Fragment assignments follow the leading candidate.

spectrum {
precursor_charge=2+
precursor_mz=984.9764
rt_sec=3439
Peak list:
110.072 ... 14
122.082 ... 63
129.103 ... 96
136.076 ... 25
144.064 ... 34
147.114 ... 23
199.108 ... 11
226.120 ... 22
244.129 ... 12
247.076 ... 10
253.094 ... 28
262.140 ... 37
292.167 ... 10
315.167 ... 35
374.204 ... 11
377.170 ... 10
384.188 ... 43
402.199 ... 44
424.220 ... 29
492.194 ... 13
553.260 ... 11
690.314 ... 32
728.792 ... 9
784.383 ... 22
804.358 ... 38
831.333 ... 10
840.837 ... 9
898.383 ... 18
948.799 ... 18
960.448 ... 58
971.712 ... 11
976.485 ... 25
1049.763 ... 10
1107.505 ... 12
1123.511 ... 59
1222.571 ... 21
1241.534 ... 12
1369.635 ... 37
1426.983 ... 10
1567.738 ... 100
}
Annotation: 1567.738 y(13), 129.103 y(1)-H2O, 1123.511 y(9), 960.448 y(8), 402.199 b(4), 384.188 b(4)-H2O, 804.358 y(6), 1369.635 y(11), 690.314 y(5), 424.220 y(3), 136.076 imm. Y, 147.114 y(1), 226.120 b(2)-H2O, 784.383 y(13)²⁺, 1222.571 y(10), 110.072 imm. H, 244.129 b(2), 553.260 y(4), 374.204 a(4), 199.108 TP internal
Possible identities:
* DKGTPTFVYGVNHENYK, probability 99%
Mods: none
Elemental formula: C89H129N23O28
Monoisotopic mass: 1967.9377 Da
Backbone bonds with an ion: 11 of 16
Measured neutral mass: 1967.938 Da

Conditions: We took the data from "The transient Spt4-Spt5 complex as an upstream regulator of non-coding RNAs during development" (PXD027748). The sample derives from Paramecium tetraurelia. Experimental condition: material: whole-cell extract; time: beginning of sexual cycle (meiosis); medium: WGP medium, then starved; extract: anti-FLAG immunoprecipitate. The digestion used trypsin. What were the spectra measured on? Q Exactive.